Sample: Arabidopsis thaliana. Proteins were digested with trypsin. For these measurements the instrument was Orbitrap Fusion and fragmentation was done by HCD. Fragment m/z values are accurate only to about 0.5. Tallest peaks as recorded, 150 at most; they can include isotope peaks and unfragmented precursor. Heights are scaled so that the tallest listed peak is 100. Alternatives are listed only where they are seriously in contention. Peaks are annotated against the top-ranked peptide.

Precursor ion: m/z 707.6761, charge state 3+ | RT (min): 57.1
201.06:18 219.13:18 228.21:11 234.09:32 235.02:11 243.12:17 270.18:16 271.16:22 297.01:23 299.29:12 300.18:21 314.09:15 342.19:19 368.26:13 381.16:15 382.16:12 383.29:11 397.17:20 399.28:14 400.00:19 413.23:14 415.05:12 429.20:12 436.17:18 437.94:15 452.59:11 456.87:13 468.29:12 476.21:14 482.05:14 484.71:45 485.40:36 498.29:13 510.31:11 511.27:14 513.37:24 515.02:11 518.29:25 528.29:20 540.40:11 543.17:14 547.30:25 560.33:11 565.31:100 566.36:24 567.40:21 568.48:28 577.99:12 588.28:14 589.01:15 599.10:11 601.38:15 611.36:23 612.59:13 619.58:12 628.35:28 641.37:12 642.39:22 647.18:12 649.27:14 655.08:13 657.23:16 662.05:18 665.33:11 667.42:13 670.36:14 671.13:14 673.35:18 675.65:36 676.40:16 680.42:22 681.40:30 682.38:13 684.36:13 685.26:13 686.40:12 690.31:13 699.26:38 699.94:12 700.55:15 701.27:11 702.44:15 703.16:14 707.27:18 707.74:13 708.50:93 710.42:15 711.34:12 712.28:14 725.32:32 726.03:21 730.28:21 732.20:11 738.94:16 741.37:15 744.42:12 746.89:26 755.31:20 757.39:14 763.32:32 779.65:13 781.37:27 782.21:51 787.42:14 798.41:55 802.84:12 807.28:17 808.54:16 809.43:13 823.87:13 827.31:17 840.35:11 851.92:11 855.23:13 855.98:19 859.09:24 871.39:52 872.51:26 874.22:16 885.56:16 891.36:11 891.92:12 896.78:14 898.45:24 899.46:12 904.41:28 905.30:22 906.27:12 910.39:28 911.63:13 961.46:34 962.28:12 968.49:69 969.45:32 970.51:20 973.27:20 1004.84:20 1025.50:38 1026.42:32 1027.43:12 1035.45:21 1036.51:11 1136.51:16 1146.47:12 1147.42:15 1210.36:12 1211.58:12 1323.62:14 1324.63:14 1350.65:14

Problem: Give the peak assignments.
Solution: 381.16 y3 +SM[Oxidation]K | 510.31 y4 +E | 673.35 y5 +Y | 871.39 y7 +PT | 968.49 y8 +P | 1025.50 y9 +G | 1323.62 y12 +LGQ | 961.46 y18++ | 271.16 b3 +AQA | 628.35 b6 +EID | 699.26 b7 +A | 798.41 b8 +V | 484.71 b10++ +LG | 725.32 b15++ | 781.37 b8-NH3 | 243.12 a3 | 513.37 b5 or y9++ | 872.51 y7 13C | 969.45 y8 13C | 1324.63 y12 13C

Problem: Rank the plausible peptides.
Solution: AQAEIDAVLGQGPPTYESM[Oxidation]K, 0.99

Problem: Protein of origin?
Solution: Cytochrome P450 97B3, chloroplastic (CYP97B3, O23365), residues 385 to 404 (not unique: other genes encoding it, 2).

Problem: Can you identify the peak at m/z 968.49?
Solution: The m/z 968.49 peak is y8, meaning the last 8 residues (PPTYESMK), charge 1+.